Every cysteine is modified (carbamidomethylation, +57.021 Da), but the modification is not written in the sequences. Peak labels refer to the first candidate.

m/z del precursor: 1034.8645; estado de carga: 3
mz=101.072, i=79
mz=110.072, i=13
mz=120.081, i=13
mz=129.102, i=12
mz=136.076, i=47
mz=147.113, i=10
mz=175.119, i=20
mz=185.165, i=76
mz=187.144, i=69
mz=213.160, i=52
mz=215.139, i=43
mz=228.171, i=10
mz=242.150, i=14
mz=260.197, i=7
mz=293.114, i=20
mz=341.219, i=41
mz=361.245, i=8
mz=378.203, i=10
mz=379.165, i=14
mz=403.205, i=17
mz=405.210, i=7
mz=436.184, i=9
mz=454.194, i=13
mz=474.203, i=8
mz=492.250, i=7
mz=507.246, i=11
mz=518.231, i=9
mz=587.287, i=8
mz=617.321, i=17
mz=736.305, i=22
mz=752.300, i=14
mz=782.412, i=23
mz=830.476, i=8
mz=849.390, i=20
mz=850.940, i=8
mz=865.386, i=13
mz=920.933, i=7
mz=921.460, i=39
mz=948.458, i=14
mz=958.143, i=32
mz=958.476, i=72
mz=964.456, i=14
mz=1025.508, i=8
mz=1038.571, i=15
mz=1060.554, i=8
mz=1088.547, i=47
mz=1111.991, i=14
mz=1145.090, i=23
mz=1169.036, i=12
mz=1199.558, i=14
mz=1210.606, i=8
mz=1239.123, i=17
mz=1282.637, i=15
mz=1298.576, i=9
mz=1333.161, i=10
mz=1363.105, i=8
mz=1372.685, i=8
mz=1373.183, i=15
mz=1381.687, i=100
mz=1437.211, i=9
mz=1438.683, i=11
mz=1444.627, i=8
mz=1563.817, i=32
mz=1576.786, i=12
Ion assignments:
1381.687,y26++
101.072,imm(Q)
185.165,a2+
213.160,b2+
1088.547,y20++
341.219,b3+
921.460,y26+++
1563.817,y14+
782.412,y14++
1145.090,y21++
175.119,y1+
1239.123,y23++
1373.183,y26-NH3++
1282.637,y24++
1038.571,y9+
242.150,internal IQ
110.072,imm(H)
1333.161,y25++
1437.211,y27-NH3++
474.203,internal PTSGM
850.940,y15++
1372.685,y26-H2O++
830.476,y7+
587.287,internal PTSGMI
1210.606,y22++
405.210,y3+
Matches:
1. VIQPTSGMIGSLSMHPELAN(+0.98)AHNVIVTER, very high
Modified residues: deamidation on N20
Mass error: +2.5 ppm
Backbone bonds with an ion: 14 of 28
Source protein: Desmoglein-1 (DSG1, Q02413)
Protein positions: 926-954
Species: Homo sapiens
Observed mass: 3101.572 Da
Order not fixed by the main ion series: V1-I2, G10-M14, P16-N20, A21-H22, N23-V26, T27-E28

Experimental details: The origin of the sample is Homo sapiens. Recorded for this sample: material: saliva; clinical group: healthy; fraction: 2. Enzyme: trypsin. Fragmentation type: HCD.